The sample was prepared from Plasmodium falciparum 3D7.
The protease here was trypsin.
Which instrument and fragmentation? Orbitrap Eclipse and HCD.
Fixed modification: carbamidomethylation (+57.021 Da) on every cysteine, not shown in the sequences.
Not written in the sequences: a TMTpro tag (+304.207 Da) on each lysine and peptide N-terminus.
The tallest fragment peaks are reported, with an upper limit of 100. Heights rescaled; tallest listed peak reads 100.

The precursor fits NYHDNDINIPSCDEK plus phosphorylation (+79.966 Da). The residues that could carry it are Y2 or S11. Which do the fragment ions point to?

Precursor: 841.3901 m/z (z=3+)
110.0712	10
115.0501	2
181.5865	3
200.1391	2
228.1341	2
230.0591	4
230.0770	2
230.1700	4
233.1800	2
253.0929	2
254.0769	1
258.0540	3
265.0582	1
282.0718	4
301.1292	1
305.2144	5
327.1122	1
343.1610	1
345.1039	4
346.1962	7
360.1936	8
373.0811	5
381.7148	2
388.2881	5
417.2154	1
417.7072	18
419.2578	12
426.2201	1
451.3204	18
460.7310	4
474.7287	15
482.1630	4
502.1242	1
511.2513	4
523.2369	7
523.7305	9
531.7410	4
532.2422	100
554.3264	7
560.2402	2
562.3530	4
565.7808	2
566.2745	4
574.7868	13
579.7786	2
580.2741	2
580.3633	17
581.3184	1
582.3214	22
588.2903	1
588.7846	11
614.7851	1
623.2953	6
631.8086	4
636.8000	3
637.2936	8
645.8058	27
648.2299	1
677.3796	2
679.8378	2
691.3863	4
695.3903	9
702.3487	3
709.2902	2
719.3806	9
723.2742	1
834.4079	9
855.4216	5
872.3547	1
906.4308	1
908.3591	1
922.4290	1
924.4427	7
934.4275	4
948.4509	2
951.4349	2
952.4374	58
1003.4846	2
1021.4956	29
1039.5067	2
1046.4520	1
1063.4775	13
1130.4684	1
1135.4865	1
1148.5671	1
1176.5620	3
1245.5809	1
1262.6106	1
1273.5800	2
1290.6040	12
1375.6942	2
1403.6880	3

b(6)²⁺ at 532.2422, b(2) at 582.3214 and b(8)²⁺ at 645.8058 can be matched with the modification on S11, but not with it on Y2. The answer is S11, corresponding to NYHDNDINIPS[Phospho]CDEK.

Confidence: firm
Interpreted peaks: H immonium at 110.0712; internal IN-CO at 200.1391; internal IN at 228.1341; internal DN at 230.0770; internal HD at 253.0929; internal PS[Phospho] at 265.0582; internal YH at 301.1292; whole tag at 305.2144; internal NDI at 343.1610; internal DND at 345.1039; b(3)²⁺ at 360.1936; b(4)²⁺ at 417.7072; b(1) at 419.2578; y(1) at 451.3204; b(5)²⁺ at 474.7287; internal HDND at 482.1630; y(6)-H3PO4²⁺ at 511.2513; b(6)-H2O²⁺ at 523.2369; b(6)-NH3²⁺ at 523.7305; b(6)²⁺ at 532.2422; a(2) at 554.3264; y(6)²⁺ at 560.2402; y(2)-H2O at 562.3530; b(7)-H2O²⁺ at 579.7786; b(7)-NH3²⁺ at 580.2741; y(2) at 580.3633; b(2) at 582.3214; b(7)²⁺ at 588.7846; b(8)-H2O²⁺ at 636.8000; b(8)-NH3²⁺ at 637.2936; b(8)²⁺ at 645.8058; y(3)-H2O at 677.3796; a(3) at 691.3863; y(3) at 695.3903; b(9)²⁺ at 702.3487; b(3) at 719.3806; b(4) at 834.4079; y(4) at 855.4216; y(5)-H3PO4 at 924.4427; b(5) at 948.4509; y(6)-H3PO4 at 1021.4956; b(6)-NH3 at 1046.4520; b(6) at 1063.4775; a(7) at 1148.5671; b(7) at 1176.5620; a(8) at 1262.6106; b(8)-NH3 at 1273.5800; b(8) at 1290.6040; a(9) at 1375.6942; b(9) at 1403.6880